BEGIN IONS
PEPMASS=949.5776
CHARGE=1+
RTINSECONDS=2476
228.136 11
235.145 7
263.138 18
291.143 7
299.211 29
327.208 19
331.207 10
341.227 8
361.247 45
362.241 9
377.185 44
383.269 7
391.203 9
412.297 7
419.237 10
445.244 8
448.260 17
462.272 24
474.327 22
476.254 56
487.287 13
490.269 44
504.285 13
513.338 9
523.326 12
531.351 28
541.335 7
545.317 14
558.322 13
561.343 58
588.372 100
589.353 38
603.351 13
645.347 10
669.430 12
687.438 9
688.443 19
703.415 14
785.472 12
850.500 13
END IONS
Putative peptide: VYVGGILTK (confidence 95%)
PTMs: none; Theoretical neutral mass: 948.5644 Da; Mass error: +6.2 ppm; Share of listed intensity explained: 65%; Bond coverage: 6 of 8; Species: Homo sapiens; Precursor neutral mass: 948.570 Da
Labelled peaks: y3 (361.247), y4 (474.327), y5 (531.351), y6 (588.372), y7 (687.438), y8 (850.500), b2 (263.138), b4 (419.237), b5 (476.254), b6 (589.353), y5-H2O (513.338), y7-H2O (669.430), b8-H2O (785.472), a2 (235.145), a5 (448.260), a6 (561.343), int. GGI (228.136), int. VGGI (327.208), int. YVGG (377.185)

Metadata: Sampled organism(s): Homo sapiens. The sample: material: pancreatic islets; clinical group: non-diabetic donor; treatment: none (untreated); extract: HLA class I-bound peptides (W6/32 immunoprecipitation). These are peptides measured without any protease digest. Instrument: timsTOF SCP.